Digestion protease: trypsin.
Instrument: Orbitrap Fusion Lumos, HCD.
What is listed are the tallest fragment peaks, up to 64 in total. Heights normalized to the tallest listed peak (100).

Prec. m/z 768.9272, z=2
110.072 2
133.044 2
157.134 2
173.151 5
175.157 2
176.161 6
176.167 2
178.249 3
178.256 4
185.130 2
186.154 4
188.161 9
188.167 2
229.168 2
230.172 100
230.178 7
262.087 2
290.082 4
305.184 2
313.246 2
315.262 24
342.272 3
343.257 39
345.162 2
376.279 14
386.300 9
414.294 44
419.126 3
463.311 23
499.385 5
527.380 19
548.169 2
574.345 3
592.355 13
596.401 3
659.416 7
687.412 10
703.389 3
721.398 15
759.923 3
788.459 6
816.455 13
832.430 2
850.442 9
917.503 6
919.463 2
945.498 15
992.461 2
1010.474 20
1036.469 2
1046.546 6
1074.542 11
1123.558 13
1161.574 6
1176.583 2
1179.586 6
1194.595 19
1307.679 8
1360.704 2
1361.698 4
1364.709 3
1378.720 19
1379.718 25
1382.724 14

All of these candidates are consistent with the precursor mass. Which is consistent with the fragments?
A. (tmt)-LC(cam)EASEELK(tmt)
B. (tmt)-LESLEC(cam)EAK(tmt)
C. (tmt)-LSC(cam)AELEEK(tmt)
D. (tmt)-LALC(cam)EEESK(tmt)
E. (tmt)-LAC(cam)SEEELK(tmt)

The peptide is (tmt)-LALC(cam)EEESK(tmt) (D). The b and y ions that match come to 4 for A, 4 for B, 4 for C, 16 for D and 6 for E.

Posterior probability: 0.99
Assignments: 133.044 immonium C(cam) | 157.134 internal AL-CO | 185.130 internal AL | 230.172 intact tag | 262.087 internal C(cam)E-CO | 290.082 internal C(cam)E | 315.262 a1 | 343.257 b1 | 345.162 internal ALC(cam) | 376.279 y1 | 386.300 a2 | 414.294 b2 | 419.126 internal C(cam)EE | 463.311 y2 | 499.385 a3 | 527.380 b3 | 548.169 internal C(cam)EEE | 574.345 y3-H2O | 592.355 y3 | 659.416 a4 | 687.412 b4 | 703.389 y4-H2O | 721.398 y4 | 759.923 prec-H2O++ | 788.459 a5 | 816.455 b5 | 832.430 y5-H2O | 850.442 y5 | 917.503 a6 | 945.498 b6 | 992.461 y6-H2O | 1010.474 y6 | 1046.546 a7 | 1074.542 b7 | 1123.558 y7 | 1161.574 b8 | 1176.583 y8-H2O | 1194.595 y8